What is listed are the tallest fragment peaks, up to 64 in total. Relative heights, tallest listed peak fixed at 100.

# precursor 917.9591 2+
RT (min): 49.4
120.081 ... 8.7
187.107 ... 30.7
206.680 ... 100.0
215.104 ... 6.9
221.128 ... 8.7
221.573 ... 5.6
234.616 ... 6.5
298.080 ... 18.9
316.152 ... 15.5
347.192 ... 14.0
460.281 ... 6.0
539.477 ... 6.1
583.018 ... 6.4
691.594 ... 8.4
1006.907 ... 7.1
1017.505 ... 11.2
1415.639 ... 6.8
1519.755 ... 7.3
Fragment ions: 347.192 (y3 +AEK) | 460.281 (y4 +I) | 1017.505 (y9) | 1519.755 (y13) | 215.104 (b2 +DV) | 316.152 (b3 +T) | 187.107 (a2) | 120.081 (Imm-F)
Possible sequences:
  DVTFNQLDEALEIAEK - probable
Mods: none
Chemical formula: C80H127N19O30
Precursor error: +2.2 ppm
Cleavages seen: 5 of 15
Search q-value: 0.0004
From protein: Pyruvate synthase subunit PorA (porA, Q51804)
Taxon: Pyrococcus furiosus
Neutral mass: 1833.904 Da
Residues whose order the peaks leave open: D1-V2, F4-L7, D8-E12, A14-K16

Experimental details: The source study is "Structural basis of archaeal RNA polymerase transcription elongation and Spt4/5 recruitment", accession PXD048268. The sample was obtained from Pyrococcus furiosus. Sample conditions: strain: HisOnly; material: His-tag affinity eluate from cell lysate; genotype: plasmid expressing 6xHis-tag only; treatment: pulldown bait: His-tag only (control); time: 12 hours growth; medium: half-strength SME with yeast extract, peptone, pyruvate; setting: 95 °C, anaerobic. Peptides were produced with trypsin as the protease. The measurements were made on Q Exactive HF.